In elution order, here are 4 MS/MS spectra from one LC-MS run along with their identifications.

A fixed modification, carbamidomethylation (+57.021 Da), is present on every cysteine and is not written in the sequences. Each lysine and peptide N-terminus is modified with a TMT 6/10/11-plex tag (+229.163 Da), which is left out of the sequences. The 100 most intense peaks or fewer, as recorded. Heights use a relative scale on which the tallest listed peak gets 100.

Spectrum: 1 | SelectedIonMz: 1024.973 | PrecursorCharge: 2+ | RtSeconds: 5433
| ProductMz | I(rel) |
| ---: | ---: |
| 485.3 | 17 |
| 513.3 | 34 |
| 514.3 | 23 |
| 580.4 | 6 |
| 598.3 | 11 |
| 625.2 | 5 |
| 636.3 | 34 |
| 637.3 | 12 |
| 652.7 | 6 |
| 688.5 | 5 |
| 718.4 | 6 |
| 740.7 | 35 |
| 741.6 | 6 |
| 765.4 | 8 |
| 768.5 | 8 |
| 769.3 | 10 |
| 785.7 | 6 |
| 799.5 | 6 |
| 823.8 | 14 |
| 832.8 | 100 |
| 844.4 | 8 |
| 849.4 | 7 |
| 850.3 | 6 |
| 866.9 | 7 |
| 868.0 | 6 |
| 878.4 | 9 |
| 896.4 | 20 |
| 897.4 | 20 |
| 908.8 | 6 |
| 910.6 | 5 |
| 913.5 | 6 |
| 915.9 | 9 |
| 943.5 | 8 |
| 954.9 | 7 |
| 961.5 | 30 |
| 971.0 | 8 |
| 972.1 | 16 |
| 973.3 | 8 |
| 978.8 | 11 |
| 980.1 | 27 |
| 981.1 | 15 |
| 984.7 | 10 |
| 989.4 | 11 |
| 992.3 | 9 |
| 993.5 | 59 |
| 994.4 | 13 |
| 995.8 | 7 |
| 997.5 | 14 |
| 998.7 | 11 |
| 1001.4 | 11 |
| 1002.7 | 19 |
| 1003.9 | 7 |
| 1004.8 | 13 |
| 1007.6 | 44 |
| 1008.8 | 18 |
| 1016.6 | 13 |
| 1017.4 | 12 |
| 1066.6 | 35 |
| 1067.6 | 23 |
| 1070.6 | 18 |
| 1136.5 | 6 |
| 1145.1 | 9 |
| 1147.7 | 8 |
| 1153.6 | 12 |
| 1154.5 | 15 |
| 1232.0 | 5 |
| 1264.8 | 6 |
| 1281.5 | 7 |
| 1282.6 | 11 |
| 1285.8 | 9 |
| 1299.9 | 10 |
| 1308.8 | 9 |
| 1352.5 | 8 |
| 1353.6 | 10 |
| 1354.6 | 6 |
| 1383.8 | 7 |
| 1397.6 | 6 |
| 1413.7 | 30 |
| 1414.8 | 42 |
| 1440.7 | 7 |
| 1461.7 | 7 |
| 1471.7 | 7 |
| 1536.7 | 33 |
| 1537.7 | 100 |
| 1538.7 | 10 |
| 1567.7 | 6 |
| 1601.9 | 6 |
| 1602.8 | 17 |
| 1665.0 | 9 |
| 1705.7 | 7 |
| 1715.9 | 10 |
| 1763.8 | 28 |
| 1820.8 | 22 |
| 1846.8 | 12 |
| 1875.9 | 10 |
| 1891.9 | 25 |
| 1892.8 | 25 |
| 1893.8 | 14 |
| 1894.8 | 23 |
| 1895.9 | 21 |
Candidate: GPEPSAQEQMEGMLCR, probability 0.98
Molecular formula: C80[13C]4H138N23[15N]O29S3
Source protein: Spectrin beta chain, non-erythrocytic 2 (SPTBN2, O15020)
Protein positions: 2212-2227
Organism: Homo sapiens
Order not fixed by the main ion series: G1-E3, P4-S5, Q7-Q9, G12-R16
Fragment annotation: 485.3 is a3, 513.3 is b3, 636.3 is y5, 637.3 is y5 iso1, 765.4 is y6, 768.5 is b6, 878.4 is y7-H2O or b7-H2O, 896.4 is y7 or b7, 997.5 is a8, 1136.5 is y9-NH3, 1153.6 is b9, 1281.5 is y10, 1352.5 is y11, 1413.7 is b11, 1536.7 is y13, 1846.8 is a15

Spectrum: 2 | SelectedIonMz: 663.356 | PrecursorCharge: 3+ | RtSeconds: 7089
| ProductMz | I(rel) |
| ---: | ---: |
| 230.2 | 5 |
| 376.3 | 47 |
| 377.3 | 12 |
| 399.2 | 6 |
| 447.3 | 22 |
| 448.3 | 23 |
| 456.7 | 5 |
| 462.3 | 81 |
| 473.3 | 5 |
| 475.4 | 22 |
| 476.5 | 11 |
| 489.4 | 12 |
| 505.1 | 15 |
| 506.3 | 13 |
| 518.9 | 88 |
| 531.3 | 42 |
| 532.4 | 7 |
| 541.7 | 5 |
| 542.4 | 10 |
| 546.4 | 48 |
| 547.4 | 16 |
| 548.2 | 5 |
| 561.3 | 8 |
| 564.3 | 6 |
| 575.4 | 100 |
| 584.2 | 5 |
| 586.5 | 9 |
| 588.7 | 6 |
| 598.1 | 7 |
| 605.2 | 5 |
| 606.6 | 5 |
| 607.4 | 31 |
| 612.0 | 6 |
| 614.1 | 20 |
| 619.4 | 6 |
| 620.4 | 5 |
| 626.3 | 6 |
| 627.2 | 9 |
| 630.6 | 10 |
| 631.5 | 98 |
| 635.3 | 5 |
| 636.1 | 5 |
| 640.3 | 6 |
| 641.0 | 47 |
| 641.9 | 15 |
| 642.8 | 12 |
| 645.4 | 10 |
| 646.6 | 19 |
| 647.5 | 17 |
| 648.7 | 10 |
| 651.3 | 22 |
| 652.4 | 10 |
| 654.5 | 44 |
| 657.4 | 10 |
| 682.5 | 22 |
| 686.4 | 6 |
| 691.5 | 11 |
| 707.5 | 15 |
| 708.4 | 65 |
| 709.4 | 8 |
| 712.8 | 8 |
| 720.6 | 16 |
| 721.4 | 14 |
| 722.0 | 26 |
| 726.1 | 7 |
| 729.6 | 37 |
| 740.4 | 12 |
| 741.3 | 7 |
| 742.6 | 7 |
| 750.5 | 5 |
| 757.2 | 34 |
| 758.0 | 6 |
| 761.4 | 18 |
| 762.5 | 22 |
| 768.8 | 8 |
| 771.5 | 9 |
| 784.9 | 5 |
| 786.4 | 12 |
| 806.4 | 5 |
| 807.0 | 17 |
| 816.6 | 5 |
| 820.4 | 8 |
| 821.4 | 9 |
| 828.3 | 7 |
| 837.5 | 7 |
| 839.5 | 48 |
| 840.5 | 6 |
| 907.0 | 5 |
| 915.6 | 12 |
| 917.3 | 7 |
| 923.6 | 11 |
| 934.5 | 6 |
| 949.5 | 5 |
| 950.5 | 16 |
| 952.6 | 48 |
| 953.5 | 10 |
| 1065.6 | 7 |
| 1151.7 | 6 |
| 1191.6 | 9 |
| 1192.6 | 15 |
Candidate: WDPTGHILMTCAK, probability 0.99
Molecular formula: C83[13C]8H144N20[15N]2O23S2
Source protein: Probable E3 ubiquitin-protein ligase HERC1 (HERC1, Q15751)
Protein positions: 3634-3646
Organism: Homo sapiens
Order not fixed by the main ion series: W1-D2, P3-T4
Fragment annotation: 376.3 is y1, 377.3 is y1 iso1, 447.3 is y2, 462.3 is b6 2+, 518.9 is b7 2+, 531.3 is b2, 532.4 is b2 iso1, 575.4 is b8 2+, 607.4 is y3, 630.6 is y9 2+, 641.0 is b9 2+, 657.4 is p-H2O 3+, 682.5 is b10-H2O 2+, 691.5 is b10 2+ or y4-NH3, 708.4 is y4, 709.4 is y4 iso1, 720.6 is y11-H2O 2+, 729.6 is y11 2+, 762.5 is b11-H2O 2+, 771.5 is b11 2+, 786.4 is b5, 807.0 is b12 2+, 839.5 is y5, 840.5 is y5 iso1, 923.6 is b6, 952.6 is y6, 953.5 is y6 iso1, 1065.6 is y7

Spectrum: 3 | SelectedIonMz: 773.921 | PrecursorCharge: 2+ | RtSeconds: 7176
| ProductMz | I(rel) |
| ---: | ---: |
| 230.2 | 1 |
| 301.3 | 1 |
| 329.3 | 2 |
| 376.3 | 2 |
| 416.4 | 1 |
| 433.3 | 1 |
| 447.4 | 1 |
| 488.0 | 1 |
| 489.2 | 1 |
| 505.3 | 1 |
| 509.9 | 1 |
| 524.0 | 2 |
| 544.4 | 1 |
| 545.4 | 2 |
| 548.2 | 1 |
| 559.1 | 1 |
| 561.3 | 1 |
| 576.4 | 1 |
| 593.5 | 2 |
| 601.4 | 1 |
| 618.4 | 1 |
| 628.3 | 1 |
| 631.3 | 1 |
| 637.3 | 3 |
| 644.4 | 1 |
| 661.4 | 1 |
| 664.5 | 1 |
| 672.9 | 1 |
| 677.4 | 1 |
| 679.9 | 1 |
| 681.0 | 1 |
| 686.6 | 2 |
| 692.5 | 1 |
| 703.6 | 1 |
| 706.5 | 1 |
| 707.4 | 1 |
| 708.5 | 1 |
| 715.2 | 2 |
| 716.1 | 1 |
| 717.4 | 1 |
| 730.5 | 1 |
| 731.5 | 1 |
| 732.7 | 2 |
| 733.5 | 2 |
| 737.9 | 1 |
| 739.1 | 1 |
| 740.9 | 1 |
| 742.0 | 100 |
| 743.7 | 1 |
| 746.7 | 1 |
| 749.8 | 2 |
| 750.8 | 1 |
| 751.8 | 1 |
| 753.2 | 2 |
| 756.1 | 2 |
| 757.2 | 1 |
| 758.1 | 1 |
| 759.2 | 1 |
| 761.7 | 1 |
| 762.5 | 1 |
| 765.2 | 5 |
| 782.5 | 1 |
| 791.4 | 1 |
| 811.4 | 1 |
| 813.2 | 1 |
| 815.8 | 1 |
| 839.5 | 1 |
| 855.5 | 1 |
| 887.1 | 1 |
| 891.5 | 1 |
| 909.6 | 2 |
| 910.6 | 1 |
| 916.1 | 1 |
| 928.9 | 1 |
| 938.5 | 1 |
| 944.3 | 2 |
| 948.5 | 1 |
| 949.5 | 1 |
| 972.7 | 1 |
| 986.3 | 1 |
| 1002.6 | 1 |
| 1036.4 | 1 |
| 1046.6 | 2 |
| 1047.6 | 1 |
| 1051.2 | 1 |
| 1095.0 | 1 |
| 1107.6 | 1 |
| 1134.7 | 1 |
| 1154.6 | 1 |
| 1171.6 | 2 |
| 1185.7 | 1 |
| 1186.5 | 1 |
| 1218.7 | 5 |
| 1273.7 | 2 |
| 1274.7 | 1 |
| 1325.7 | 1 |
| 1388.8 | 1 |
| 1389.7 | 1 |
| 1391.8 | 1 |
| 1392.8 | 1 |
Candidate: VSEFFM[Oxidation]NAK, probability 0.90
Molecular formula: C65[13C]8H113N13[15N]2O19S
Source protein: Inhibitor of growth protein 3 (ING3, Q9NXR8)
Protein positions: 43-51
Organism: Homo sapiens
Order not fixed by the main ion series: S2-E3, F4-A8
Fragment annotation: 376.3 is y1, 545.4 is b3, 765.2 is p-H2O 2+, 1218.7 is y8

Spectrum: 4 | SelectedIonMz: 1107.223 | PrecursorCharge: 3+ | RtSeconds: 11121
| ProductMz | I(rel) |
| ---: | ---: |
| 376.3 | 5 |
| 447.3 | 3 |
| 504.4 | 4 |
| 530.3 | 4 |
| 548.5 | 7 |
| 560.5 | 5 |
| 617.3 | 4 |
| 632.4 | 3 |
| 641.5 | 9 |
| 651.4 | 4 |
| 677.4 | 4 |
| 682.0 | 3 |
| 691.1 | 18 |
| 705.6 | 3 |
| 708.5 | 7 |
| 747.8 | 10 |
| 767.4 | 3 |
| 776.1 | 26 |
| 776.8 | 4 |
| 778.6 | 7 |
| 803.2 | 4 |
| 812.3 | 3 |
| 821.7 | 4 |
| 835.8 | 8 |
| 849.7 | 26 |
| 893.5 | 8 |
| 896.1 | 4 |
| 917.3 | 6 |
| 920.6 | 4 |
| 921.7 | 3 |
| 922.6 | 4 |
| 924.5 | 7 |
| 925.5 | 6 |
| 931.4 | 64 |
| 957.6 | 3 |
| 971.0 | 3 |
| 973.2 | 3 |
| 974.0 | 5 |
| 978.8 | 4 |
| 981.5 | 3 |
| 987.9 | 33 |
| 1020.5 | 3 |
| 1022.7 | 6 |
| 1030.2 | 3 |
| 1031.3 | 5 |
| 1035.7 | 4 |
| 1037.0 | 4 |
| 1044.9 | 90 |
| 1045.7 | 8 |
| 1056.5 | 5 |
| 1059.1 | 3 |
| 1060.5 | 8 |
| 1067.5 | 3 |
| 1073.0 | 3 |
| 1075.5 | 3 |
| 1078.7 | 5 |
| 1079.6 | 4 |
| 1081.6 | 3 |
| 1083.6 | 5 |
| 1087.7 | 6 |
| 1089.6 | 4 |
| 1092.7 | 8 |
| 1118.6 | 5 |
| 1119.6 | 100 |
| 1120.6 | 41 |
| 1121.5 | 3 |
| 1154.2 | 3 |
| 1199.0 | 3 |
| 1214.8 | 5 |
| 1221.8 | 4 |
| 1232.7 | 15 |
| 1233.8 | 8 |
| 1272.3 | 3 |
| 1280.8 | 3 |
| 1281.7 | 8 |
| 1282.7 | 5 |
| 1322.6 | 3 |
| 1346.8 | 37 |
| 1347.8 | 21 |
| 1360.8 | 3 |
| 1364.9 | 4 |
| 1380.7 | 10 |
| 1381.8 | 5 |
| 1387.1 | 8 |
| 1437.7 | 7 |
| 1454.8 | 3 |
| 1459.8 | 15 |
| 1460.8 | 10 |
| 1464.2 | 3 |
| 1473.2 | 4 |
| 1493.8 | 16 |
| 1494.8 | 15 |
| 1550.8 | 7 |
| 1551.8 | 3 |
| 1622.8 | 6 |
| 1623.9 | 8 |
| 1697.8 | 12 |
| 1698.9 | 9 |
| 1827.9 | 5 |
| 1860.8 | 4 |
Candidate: HYSSGYGQGDVLGFYINLPEDTETAK, probability 0.99
Molecular formula: C144[13C]8H225N33[15N]2O48
Source protein: Set1/Ash2 histone methyltransferase complex subunit ASH2 (ASH2L, Q9UBL3)
Protein positions: 475-500
Organism: Homo sapiens
Order not fixed by the main ion series: H1-Y2, S4-Y6, Q8-D10
Fragment annotation: 376.3 is y1, 447.3 is y2, 530.3 is b2, 548.5 is y3, 617.3 is b3, 641.5 is b10 2+, 677.4 is y4, 691.1 is b11 2+, 747.8 is b12 2+, 776.1 is b13 2+, 778.6 is y5, 849.7 is b14 2+, 893.5 is y6, 924.5 is b6, 931.4 is b15 2+, 981.5 is b7, 987.9 is b16 2+, 1022.7 is y7, 1044.9 is b17 2+, 1119.6 is y8, 1120.6 is y8 iso1, 1232.7 is y9, 1233.8 is y9 iso1, 1281.7 is b10, 1282.7 is b10 iso1, 1346.8 is y10, 1347.8 is y10 iso1, 1380.7 is b11, 1381.8 is b11 iso1, 1459.8 is y11, 1460.8 is y11 iso1, 1493.8 is b12, 1494.8 is b12 iso1, 1550.8 is b13, 1551.8 is b13 iso1, 1622.8 is y12, 1697.8 is b14, 1698.9 is b14 iso1

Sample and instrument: Derived from Homo sapiens. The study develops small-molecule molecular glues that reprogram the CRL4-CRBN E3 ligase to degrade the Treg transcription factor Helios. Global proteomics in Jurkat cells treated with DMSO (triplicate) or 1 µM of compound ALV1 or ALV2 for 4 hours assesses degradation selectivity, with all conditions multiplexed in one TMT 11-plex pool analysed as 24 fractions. Sample details: run type: fraction series; strain: Jurkat; material: cells; health: T-cell acute lymphoblastic leukemia cell line; time: 4 hours; tmt channels: vehicle (DMSO) x3, ALV1 1 µM, ALV2 1 µM; fraction: 22. Proteolysis was carried out with trypsin. Instrument = Orbitrap Fusion Lumos; fragmentation = CID. Fragment tolerance: 0.5 m/z.